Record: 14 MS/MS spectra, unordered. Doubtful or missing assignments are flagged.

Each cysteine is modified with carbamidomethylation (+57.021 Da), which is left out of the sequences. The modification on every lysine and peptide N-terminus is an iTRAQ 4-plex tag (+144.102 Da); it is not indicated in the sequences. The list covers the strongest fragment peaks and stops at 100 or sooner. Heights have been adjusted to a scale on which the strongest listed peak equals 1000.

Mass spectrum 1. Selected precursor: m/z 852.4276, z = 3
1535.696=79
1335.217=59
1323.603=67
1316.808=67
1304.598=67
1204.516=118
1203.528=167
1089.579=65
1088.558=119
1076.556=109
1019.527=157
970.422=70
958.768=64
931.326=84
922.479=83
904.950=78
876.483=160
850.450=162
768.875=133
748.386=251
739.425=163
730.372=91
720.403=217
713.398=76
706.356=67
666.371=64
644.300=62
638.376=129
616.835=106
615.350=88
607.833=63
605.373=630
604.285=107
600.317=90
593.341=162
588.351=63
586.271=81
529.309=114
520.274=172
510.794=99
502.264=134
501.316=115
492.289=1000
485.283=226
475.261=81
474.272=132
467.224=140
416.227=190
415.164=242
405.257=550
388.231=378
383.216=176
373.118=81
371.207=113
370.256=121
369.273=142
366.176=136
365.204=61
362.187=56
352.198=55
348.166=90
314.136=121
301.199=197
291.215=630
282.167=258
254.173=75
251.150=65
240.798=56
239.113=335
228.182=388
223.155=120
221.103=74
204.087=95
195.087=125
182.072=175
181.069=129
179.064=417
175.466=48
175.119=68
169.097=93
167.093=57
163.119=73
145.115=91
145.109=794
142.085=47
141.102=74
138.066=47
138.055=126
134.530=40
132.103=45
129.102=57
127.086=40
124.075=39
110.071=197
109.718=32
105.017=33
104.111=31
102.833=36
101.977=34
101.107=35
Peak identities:
- 492.289: y3
- 145.109: tag ion
- 605.373: y4
- 291.215: y1
- 405.257: y2
- 388.231: y2-NH3
- 239.113: internal TH
- 282.167: b1
- 748.386: b5
- 415.164: internal PAMD
- 485.283: internal DKP
- 720.403: y5
- 110.071: imm(H)
- 383.216: b2
- 520.274: b3
- 1019.527: y8
- 467.224: internal THID
- 366.176: internal HID
- 502.264: b3-H2O
- 768.875: b11²⁺
- 638.376: internal HIDK
- 370.256: internal KP
- 223.155: internal HI-CO
- 501.316: internal IDK
- 1076.556: y9
- 616.835: b8²⁺
- 510.794: b6²⁺
- 169.097: internal PA
- 730.372: b5-H2O
- 615.350: b4-H2O
- 922.479: y7
- 475.261: y3-NH3
- 373.118: internal PDC
- 1535.696: y13
- 254.173: a1
- 141.102: internal PA-CO
- 221.103: internal TH-H2O
- 1323.603: y11
- 251.150: internal HI
- 607.833: b8-H2O²⁺
- 588.351: y4-NH3
- 365.204: b2-H2O
- 352.198: internal THI
Candidate: HTHIDKPDCSGPAMDISNK
Probability: 99%
Precursor neutral mass: 2554.261 Da; Order not fixed by the main ion series: I4-D5, P7-D8, C9-S10, A13-M14

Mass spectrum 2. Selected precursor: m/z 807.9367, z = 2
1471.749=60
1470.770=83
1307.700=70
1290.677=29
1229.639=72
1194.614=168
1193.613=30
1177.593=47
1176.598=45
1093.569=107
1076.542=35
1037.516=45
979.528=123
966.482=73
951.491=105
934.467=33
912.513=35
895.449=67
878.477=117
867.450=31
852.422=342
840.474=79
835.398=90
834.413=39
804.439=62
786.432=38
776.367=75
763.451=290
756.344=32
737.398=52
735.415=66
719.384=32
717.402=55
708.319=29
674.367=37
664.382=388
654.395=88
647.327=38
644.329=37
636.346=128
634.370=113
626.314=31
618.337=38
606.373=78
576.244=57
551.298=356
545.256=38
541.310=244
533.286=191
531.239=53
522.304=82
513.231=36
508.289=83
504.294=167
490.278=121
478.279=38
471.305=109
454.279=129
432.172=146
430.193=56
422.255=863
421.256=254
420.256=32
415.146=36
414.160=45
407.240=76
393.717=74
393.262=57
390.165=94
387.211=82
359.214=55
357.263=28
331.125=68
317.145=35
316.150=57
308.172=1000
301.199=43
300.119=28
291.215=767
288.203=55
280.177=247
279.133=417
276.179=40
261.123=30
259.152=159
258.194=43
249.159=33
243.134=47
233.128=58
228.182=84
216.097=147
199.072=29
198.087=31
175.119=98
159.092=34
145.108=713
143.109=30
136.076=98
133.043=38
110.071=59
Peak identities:
- 308.172: b1
- 422.255: y2
- 291.215: y1
- 145.108: tag ion
- 664.382: y4
- 551.298: y3
- 852.422: b6
- 763.451: y5
- 421.256: b2
- 280.177: a1
- 533.286: y3-H2O
- 1194.614: y9
- 504.294: b3-H2O
- 216.097: internal TN
- 432.172: internal TNTD
- 636.346: b4
- 979.528: y7
- 878.477: y6
- 1093.569: y8
- 951.491: b7
- 136.076: imm(Y)
- 835.398: b6-NH3
- 522.304: b3
- 1307.700: y10
- 331.125: internal NTD
- 316.150: internal TDV
- 393.262: a2
- 430.193: internal NTDV
- 737.398: b5
- 1177.593: y9-NH3
- 243.134: internal LE
- 1176.598: b9-NH3
- 834.413: b6-H2O
- 618.337: b4-H2O
- 317.145: internal TNT
- 1076.542: y8-NH3
- 934.467: b7-NH3
- 719.384: b5-H2O
- 198.087: internal TN-H2O
- 1193.613: b9
- 1290.677: y10-NH3
Candidate: YITNTDVLEMK
Probability: 99%
Precursor neutral mass: 1613.859 Da; Order not fixed by the main ion series: none

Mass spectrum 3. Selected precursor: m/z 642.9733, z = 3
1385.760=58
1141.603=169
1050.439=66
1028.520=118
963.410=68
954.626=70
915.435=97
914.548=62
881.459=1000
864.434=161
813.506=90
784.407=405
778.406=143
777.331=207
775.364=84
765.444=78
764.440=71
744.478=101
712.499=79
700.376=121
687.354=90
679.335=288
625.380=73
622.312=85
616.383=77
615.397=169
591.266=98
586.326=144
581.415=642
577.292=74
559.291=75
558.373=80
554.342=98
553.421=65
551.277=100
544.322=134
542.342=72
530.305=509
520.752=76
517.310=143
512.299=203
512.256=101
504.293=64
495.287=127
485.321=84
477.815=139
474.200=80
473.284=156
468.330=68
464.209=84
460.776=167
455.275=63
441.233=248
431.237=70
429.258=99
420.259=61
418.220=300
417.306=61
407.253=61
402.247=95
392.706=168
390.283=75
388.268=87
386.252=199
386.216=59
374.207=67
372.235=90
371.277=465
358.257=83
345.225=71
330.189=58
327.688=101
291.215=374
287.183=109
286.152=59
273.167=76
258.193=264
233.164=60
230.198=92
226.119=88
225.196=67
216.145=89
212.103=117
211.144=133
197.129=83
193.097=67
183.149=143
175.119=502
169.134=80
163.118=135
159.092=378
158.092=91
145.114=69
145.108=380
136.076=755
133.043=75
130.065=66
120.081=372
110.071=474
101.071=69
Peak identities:
- 175.119: y1
- 145.108: tag ion
- 159.092: imm(W)
- 120.081: imm(F)
- 679.335: b5
- 777.331: y7
- 778.406: b6
- 551.277: b3
- 591.266: y5
- 158.092: y1-NH3
- 622.312: b4
- 133.043: imm(C(cam))
- 101.071: imm(Q)
- 963.410: y8
- 1050.439: y9
- 286.152: y2-NH3
Candidate: MFQAGVVSWGEGCAQR
Probability: 99%
Precursor neutral mass: 1925.898 Da; Order not fixed by the main ion series: M1-Q3, G10-E11, G12-Q15

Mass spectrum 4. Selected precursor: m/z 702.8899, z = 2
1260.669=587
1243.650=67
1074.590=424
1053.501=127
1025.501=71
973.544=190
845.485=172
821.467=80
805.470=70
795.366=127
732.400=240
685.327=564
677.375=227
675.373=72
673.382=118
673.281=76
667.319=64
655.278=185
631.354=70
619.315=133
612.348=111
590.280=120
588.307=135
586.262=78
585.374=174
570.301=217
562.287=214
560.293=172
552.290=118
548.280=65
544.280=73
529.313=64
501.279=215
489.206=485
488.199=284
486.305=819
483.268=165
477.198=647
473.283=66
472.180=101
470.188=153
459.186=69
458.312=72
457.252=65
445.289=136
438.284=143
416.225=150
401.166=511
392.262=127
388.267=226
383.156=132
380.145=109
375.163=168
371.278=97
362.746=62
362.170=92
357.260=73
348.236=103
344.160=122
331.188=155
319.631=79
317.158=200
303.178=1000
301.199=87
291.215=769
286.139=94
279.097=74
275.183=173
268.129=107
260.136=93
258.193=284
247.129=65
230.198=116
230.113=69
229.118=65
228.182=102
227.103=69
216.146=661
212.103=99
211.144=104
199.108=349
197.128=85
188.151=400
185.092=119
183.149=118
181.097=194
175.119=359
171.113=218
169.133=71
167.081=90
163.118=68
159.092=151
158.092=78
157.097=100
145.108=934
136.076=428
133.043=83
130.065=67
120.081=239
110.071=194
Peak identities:
- 145.108: tag ion
- 1074.590: y10
- 175.119: y1
- 732.400: y7
- 973.544: y9
- 560.293: b3
- 845.485: y8
- 331.188: b1
- 159.092: imm(W)
- 416.225: y4-H2O
- 619.315: y6
- 673.382: b4
- 158.092: y1-NH3
- 548.280: y5
Candidate: WTQLLANSATR
Probability: 90%
Precursor neutral mass: 1403.765 Da; Order not fixed by the main ion series: N7-T10

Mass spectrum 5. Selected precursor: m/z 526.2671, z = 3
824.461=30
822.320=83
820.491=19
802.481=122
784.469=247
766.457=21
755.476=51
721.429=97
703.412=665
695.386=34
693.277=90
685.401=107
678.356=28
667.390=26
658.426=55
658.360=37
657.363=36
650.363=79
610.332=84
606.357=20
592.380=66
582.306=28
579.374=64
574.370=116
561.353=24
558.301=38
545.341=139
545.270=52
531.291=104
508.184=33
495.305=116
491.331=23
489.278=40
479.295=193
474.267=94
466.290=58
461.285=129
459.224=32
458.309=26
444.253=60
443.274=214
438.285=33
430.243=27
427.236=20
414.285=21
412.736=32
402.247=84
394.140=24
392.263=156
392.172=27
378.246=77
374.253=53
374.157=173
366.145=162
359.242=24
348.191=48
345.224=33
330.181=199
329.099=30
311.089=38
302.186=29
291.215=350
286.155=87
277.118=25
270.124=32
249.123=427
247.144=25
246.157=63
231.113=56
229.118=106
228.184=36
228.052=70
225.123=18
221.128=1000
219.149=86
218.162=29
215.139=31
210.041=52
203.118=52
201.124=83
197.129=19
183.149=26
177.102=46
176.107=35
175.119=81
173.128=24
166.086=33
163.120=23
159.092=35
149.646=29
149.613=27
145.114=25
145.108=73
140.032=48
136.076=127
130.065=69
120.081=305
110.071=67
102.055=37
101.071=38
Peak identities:
- 374.157: b2-H2O
- 545.341: y5
- 693.277: b4
- 822.320: b5
- 175.119: y1
- 378.246: y7²⁺
- 145.108: tag ion
- 658.426: y6
- 755.476: y7
- 102.055: imm(E)
- 159.092: imm(W)
- 345.224: y3
- 392.172: b2
- 458.309: y4
Candidate: SCWDEPLSIAVR
Probability: 90%
Precursor neutral mass: 1575.779 Da; Order not fixed by the main ion series: S1-C2, W3-D4, A10-V11

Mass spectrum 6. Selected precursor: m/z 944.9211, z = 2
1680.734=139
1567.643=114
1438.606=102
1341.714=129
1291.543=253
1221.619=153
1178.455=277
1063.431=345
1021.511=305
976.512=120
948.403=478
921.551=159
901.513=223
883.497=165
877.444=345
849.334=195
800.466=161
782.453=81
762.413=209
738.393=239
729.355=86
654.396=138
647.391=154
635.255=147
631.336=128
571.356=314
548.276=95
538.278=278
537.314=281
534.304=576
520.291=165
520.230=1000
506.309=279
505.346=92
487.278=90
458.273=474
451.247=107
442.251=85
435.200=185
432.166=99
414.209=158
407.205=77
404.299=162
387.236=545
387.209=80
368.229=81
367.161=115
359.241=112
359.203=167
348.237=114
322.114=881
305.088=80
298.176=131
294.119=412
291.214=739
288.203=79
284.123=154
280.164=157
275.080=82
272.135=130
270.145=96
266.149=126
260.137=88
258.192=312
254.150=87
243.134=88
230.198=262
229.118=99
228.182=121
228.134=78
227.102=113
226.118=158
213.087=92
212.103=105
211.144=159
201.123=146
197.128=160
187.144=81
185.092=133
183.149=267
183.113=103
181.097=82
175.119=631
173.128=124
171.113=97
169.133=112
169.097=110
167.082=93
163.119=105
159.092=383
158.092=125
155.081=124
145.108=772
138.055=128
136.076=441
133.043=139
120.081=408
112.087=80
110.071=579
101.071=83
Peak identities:
- 520.230: y4
- 145.108: tag ion
- 175.119: y1
- 534.304: b3
- 387.236: b2
- 948.403: y8-CH4SO
- 120.081: imm(F)
- 1063.431: y9-CH4SO
- 877.444: b6
- 258.192: b1
- 506.309: a3
- 1178.455: y10-CH4SO
- 230.198: a1
- 1291.543: y11-CH4SO
- 762.413: b5
- 849.334: y7-CH4SO
- 647.391: b4
- 635.255: y5
- 133.043: imm(C(cam))
- 272.135: y2-NH3
- 158.092: y1-NH3
- 976.512: b7
- 1567.643: y13-CH4SO
- 359.241: a2
- 1438.606: y12-CH4SO
- 432.166: y3-NH3
- 112.087: imm(R-NH3)
Candidate: IEFLDDVM[Oxidation]MDACNR
Probability: 55%
Could also be: IEFLDDVMM[Oxidation]DACNR (prob. 45%)
Precursor neutral mass: 1887.828 Da

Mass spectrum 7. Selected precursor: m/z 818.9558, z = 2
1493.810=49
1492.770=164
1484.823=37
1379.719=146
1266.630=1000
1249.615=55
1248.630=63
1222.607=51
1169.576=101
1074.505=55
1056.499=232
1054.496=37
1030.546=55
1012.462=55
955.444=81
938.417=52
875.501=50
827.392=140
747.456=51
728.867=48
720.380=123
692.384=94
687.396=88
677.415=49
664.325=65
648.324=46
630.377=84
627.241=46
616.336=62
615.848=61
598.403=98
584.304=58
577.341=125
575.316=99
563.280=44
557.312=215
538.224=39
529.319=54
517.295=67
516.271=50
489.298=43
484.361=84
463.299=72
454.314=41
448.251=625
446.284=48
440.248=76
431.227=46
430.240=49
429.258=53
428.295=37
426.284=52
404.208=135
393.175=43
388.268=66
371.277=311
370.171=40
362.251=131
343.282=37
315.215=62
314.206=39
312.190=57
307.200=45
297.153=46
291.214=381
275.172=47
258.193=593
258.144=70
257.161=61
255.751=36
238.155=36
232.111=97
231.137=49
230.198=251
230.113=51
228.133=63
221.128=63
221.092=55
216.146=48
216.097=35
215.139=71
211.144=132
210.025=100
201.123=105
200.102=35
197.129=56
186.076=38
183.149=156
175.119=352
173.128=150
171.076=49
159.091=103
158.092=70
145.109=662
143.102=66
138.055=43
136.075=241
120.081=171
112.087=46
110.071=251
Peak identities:
- 1266.630: y11
- 145.109: tag ion
- 448.251: y4
- 258.193: b1
- 175.119: y1
- 371.277: b2
- 230.198: a1
- 136.075: imm(Y)
- 1056.499: y9
- 183.149: internal LP-CO
- 1379.719: y12
- 827.392: y7
- 211.144: internal LP
- 1169.576: y10
- 955.444: y8
- 440.248: internal PLTQ
- 215.139: internal LT
- 158.092: y1-NH3
- 664.325: y6
- 1248.630: y11-H2O
- 257.161: y2-NH3
- 312.190: internal PLT
- 197.129: internal LT-H2O
- 1249.615: y11-NH3
- 938.417: y8-NH3
- 230.113: internal TQ
- 430.240: y4-H2O
- 112.087: imm(R-NH3)
- 431.227: y4-NH3
- 563.280: y5
- 393.175: internal TQY
- 343.282: a2
Candidate: LLPLTQYTDSSVR
Probability: 99%
Precursor neutral mass: 1635.897 Da; Order not fixed by the main ion series: S10-V12

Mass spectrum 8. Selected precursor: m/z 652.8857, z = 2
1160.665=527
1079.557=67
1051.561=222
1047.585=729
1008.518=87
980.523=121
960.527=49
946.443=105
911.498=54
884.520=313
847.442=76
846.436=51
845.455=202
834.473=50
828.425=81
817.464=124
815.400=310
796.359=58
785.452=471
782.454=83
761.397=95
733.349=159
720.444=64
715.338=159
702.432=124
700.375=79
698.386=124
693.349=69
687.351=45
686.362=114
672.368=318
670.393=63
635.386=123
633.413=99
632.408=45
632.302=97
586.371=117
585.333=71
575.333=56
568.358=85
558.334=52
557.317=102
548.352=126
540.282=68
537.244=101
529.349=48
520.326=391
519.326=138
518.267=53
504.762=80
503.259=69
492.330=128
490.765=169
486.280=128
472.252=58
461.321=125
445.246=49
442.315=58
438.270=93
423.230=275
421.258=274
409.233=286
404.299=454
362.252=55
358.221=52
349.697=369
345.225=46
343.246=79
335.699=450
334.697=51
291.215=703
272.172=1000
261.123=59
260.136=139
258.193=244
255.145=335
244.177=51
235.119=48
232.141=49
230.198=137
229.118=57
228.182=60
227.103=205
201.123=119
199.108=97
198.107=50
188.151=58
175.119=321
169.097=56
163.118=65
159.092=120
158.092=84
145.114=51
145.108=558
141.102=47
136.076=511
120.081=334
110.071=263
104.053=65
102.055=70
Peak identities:
- 272.172: y2
- 1047.585: y9
- 145.108: tag ion
- 136.076: imm(Y)
- 785.452: y7
- 520.326: b3
- 255.145: y2-NH3
- 175.119: y1
- 672.368: y6
- 884.520: y8
- 421.258: b2
- 258.193: b1
- 230.198: a1
- 492.330: a3
- 702.432: b5-H2O
- 633.413: b4
- 158.092: y1-NH3
- 585.333: y5
- 102.055: imm(E)
- 720.444: b5
- 472.252: y4
Candidate: IYVISLAEPR
Probability: 99%
Precursor neutral mass: 1303.757 Da; Order not fixed by the main ion series: A7-E8

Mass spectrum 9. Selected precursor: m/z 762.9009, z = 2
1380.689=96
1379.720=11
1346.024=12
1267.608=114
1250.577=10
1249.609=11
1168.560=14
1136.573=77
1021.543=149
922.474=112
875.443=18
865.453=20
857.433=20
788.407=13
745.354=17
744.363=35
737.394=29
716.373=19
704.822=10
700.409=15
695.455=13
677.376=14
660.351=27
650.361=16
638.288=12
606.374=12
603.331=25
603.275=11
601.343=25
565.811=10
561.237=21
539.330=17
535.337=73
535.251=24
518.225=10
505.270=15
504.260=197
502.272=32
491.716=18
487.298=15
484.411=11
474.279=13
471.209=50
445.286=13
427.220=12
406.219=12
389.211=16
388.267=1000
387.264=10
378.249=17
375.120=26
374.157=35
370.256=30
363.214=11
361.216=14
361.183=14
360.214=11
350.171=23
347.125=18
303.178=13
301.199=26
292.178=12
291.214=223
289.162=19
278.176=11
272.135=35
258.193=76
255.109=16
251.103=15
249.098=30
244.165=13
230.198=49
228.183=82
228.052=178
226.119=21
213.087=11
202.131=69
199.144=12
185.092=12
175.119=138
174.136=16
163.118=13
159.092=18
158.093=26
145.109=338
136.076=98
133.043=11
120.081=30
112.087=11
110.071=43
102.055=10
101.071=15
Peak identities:
- 145.109: tag ion
- 504.260: b3
- 1021.543: y9
- 175.119: y1
- 1267.608: y11
- 922.474: y8
- 136.076: imm(Y)
- 1136.573: y10
- 258.193: b1
- 230.198: a1
- 272.135: y2-NH3
- 502.272: y9-H2O²⁺
- 737.394: y6
- 660.351: b5
- 158.093: y1-NH3
- 603.331: b4
- 350.171: internal SYV
- 857.433: b7-H2O
- 865.453: y7
- 289.162: y2
- 875.443: b7
- 650.361: y5
- 101.071: imm(Q)
- 487.298: y4
- 788.407: b6
- 112.087: imm(R-NH3)
- 1249.609: y11-H2O
- 1250.577: y11-NH3
Candidate: IMDVGQSYVVNR
Probability: 99%
Precursor neutral mass: 1523.787 Da; Order not fixed by the main ion series: none

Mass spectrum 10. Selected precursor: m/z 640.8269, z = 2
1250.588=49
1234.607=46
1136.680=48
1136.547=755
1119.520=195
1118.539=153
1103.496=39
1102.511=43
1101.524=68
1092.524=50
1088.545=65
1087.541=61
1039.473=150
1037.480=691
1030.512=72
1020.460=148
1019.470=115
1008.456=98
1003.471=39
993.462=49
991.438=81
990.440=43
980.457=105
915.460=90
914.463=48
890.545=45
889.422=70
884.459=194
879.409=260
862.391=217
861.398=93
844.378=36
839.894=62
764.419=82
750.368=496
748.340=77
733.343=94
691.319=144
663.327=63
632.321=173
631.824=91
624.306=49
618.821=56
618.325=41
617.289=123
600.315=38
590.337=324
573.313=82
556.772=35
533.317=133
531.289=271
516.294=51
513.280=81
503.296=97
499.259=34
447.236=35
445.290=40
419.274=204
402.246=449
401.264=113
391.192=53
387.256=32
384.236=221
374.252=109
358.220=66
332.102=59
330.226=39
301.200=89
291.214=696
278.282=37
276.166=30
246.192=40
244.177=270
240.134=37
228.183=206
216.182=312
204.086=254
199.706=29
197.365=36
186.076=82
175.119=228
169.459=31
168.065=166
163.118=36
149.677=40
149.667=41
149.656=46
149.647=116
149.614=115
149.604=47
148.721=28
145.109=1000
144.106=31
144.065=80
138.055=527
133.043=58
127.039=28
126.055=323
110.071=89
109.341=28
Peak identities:
- 145.109: tag ion
- 291.214: y1
- 1037.480: y8
- 750.368: y5
- 402.246: b3
- 590.337: y4
- 216.182: a1
- 531.289: b4
- 244.177: b1
- 879.409: y6
- 384.236: b3-H2O
- 862.391: b7
- 419.274: y2
- 632.321: parent-NH3²⁺
- 1020.460: y8-NH3
- 691.319: b5
- 533.317: y3
- 1019.470: y8-H2O
- 401.264: y2-H2O
- 374.252: a3
- 980.457: y7
- 503.296: a4
- 733.343: y5-NH3
- 861.398: y6-H2O
- 631.824: parent-H2O²⁺
- 301.200: b2
- 573.313: y4-NH3
- 513.280: b4-H2O
- 748.340: b6
- 663.327: a5
- 332.102: internal CGN
- 133.043: imm(C(cam))
- 516.294: y3-NH3
- 990.440: b8
- 844.378: b7-H2O
Candidate: VGTECGNQK
Probability: 99%
Precursor neutral mass: 1279.639 Da; Order not fixed by the main ion series: none

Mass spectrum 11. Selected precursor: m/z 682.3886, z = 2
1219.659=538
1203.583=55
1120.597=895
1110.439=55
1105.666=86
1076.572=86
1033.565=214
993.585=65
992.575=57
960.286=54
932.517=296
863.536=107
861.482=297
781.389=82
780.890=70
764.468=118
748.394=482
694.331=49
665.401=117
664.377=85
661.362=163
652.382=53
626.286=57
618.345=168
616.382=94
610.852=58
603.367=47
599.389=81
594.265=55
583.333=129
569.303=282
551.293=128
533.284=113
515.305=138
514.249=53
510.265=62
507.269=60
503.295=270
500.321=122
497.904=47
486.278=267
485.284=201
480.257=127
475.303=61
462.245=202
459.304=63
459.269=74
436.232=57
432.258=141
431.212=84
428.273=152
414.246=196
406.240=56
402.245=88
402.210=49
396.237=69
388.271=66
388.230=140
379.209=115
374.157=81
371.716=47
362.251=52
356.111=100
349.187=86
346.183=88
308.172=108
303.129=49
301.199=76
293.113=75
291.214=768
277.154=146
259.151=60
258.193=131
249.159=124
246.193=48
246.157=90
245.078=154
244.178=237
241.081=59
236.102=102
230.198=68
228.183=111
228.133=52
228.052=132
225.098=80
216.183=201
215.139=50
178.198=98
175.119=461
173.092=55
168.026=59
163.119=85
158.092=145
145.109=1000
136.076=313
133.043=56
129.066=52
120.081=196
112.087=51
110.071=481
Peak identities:
- 145.109: tag ion
- 1120.597: y12
- 748.394: y8
- 175.119: y1
- 861.482: y9
- 932.517: y10
- 503.295: b4
- 244.178: b1
- 1033.565: y11
- 485.284: b4-H2O
- 216.183: a1
- 414.246: b3-H2O
- 661.362: y7
- 158.092: y1-NH3
- 432.258: b3
- 616.382: b5
- 475.303: a4
- 112.087: imm(R-NH3)
- 303.129: internal SGSA
Candidate: VSTALSGSALTGR
Probability: 99%
Precursor neutral mass: 1362.763 Da; Order not fixed by the main ion series: G7-G12

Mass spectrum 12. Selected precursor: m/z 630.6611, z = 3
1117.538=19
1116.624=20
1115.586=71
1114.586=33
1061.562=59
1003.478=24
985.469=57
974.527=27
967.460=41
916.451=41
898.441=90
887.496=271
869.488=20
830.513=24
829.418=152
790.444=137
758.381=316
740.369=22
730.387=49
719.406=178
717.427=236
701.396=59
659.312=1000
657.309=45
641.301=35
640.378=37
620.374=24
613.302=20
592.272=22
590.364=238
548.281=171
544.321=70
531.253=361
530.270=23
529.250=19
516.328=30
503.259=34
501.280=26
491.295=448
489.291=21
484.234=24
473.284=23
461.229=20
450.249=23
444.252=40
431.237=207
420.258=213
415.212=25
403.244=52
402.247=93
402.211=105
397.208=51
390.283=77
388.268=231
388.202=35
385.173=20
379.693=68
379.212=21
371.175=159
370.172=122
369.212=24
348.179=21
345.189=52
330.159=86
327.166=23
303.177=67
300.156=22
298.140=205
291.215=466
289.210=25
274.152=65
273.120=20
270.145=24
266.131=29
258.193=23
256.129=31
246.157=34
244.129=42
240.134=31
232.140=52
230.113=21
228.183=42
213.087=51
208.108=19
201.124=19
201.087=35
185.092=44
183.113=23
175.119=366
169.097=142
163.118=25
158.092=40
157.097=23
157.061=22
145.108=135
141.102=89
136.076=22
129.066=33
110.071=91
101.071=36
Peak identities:
- 659.312: b5
- 291.215: y1
- 491.295: y3
- 531.253: b4
- 758.381: b6
- 887.496: y7
- 590.364: y4
- 420.258: y2
- 298.140: internal PAE
- 719.406: y5
- 829.418: b7
- 169.097: internal PA
- 790.444: y6
- 145.108: tag ion
- 402.211: b3
- 402.247: y2-H2O
- 898.441: b8-H2O
- 141.102: internal PA-CO
- 274.152: b1
- 701.396: y5-H2O
- 1061.562: y9
- 985.469: b9-H2O
- 345.189: b2
- 397.208: internal PAEV
- 730.387: a6
- 185.092: internal SP
- 916.451: b8
- 444.252: y7²⁺
- 101.071: imm(Q)
- 641.301: b5-H2O
- 201.087: internal AE
- 503.259: a4
- 246.157: a1
- 1114.586: y10-H2O
- 129.066: internal AG
- 256.129: internal SPA
- 974.527: y8
- 1003.478: b9
- 157.097: internal SP-CO
- 473.284: y3-H2O
- 300.156: internal AEV
- 740.369: b6-H2O
- 385.173: internal SPAE
- 869.488: y7-H2O
Candidate: EAGEQVASSPAEVAEK
Probability: 99%
Precursor neutral mass: 1888.961 Da; Order not fixed by the main ion series: none

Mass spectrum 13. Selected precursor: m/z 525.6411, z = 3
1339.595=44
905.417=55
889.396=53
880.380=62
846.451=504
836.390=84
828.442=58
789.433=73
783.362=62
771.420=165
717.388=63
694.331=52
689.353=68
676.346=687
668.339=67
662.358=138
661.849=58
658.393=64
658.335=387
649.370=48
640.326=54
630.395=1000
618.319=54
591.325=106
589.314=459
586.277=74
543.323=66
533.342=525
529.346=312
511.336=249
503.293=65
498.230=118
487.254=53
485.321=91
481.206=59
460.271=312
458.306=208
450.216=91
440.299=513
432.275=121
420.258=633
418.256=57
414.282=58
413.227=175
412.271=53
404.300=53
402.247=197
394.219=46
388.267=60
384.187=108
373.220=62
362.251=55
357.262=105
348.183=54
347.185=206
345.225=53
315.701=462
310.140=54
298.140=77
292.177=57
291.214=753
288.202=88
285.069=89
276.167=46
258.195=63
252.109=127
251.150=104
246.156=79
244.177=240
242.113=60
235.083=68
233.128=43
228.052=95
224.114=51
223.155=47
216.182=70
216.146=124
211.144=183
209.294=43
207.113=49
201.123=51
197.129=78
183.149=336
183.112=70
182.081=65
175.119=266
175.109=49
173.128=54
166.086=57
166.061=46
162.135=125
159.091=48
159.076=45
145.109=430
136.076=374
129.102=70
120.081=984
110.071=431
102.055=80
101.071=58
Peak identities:
- 630.395: y4
- 291.214: y1
- 676.346: b5
- 420.258: y2
- 533.342: y3
- 846.451: b7
- 315.701: y4²⁺
- 589.314: b4
- 145.109: tag ion
- 658.335: b5-H2O
- 183.149: internal PL-CO
- 460.271: b3
- 347.185: b2
- 402.247: y2-H2O
- 211.144: internal PL
- 771.420: b6-H2O
- 216.146: b1
- 432.275: a3
- 102.055: imm(E)
- 197.129: internal VP
- 789.433: b6
- 183.112: internal SI-H2O
- 828.442: b7-H2O
- 173.128: internal SI-CO
- 201.123: internal SI
Candidate: AMLESIGVPLEK
Probability: 99%
Precursor neutral mass: 1573.901 Da; Order not fixed by the main ion series: none

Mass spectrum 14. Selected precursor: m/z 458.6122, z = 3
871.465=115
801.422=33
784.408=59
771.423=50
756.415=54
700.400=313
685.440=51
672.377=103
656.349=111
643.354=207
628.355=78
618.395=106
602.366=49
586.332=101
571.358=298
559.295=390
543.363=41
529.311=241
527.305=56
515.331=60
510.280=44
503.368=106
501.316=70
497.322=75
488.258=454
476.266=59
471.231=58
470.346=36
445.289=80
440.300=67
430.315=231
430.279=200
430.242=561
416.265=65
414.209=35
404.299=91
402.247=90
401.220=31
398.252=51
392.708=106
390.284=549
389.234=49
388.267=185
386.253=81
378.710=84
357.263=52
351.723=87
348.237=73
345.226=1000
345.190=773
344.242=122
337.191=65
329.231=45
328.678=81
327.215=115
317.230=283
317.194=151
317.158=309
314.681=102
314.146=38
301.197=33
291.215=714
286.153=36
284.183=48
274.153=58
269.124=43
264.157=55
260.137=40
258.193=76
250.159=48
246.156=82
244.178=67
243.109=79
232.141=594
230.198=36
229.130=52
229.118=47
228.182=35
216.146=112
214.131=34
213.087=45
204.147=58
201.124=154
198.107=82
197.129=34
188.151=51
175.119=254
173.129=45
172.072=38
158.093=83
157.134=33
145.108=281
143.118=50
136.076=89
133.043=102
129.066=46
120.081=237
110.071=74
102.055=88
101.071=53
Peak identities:
- 291.215: y1
- 430.242: b3
- 390.284: y2
- 317.158: b2
- 145.108: tag ion
- 529.311: b4
- 643.354: b6
- 871.465: b8
- 618.395: y4
- 503.368: y3
- 586.332: b5
- 402.247: a3
- 501.316: a4
Candidate: GDLVGGLDIVK
Probability: 99%
Precursor neutral mass: 1372.815 Da; Order not fixed by the main ion series: G1-D2

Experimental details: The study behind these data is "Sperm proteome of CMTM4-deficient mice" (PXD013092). The sample comes from Mus musculus. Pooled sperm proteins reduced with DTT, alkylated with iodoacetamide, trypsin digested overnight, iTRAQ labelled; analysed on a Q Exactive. Conditions of this sample: material: sperm; itraq mix: Cmtm4 knockout and wild type. Proteins were digested with trypsin. Mass spectrometer: Q Exactive.